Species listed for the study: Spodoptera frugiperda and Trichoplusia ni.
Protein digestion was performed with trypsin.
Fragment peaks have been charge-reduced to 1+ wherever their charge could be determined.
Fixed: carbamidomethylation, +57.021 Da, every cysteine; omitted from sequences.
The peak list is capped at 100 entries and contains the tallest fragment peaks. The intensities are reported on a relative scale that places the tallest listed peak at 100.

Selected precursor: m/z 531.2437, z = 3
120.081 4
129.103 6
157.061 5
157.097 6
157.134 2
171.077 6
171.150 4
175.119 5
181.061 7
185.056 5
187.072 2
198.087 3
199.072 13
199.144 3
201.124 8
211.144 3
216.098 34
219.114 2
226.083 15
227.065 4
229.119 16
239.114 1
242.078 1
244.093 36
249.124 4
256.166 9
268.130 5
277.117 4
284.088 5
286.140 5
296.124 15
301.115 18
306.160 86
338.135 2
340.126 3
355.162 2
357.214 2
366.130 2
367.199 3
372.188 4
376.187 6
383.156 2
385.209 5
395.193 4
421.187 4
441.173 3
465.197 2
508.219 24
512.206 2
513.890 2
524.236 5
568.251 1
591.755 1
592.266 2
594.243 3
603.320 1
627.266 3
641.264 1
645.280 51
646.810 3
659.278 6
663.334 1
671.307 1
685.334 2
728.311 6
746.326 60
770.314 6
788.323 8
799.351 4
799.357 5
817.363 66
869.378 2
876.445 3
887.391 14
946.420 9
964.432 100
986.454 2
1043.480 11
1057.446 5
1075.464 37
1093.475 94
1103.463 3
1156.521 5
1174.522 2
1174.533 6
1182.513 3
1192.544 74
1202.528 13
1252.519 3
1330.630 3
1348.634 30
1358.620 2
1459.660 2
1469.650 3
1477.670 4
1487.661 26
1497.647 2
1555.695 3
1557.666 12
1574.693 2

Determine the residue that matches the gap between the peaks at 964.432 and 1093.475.
Gap of 129.043 observed, consistent with residue mass 129.043 for glutamate (E).

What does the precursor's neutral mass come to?
It is 1590.709 Da, since (m/z − 1.00728) × 3 gives that value.

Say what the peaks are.
964.432	y8
1093.475	y9
306.160	y2
1192.544	y10
817.363	y7
746.326	y6
645.280	y5
1075.464	y9-H2O
244.093	b2
216.098	a2
1348.634	y12
508.219	y4
301.115	b3
229.119	int VE
226.083	b2-H2O
256.166	int GVV
946.420	y8-H2O
201.124	int VE-CO
129.103	int GV-CO
1174.533	y10-H2O
728.311	y6-H2O
376.187	int VEF
157.097	int GV
268.130	int EGV-H2O
175.119	y1
284.088	b3-NH3
385.209	int EGVV
286.140	int EGV
799.351	y7-H2O
227.065	b2-NH3
421.187	y3
1477.670	y13
171.150	int VV-CO
249.124	int EF-CO
120.081	Imm-F
277.117	int EF
340.126	int HSD
1330.630	y12-H2O
441.173	int THSD
627.266	y5-H2O
199.144	int VV
1459.660	y13-H2O
187.072	int EG
383.156	b4-NH3
219.114	int FA
239.114	int TH

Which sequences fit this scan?
NEGVVEFATHSDMR
Chance of being right: 99%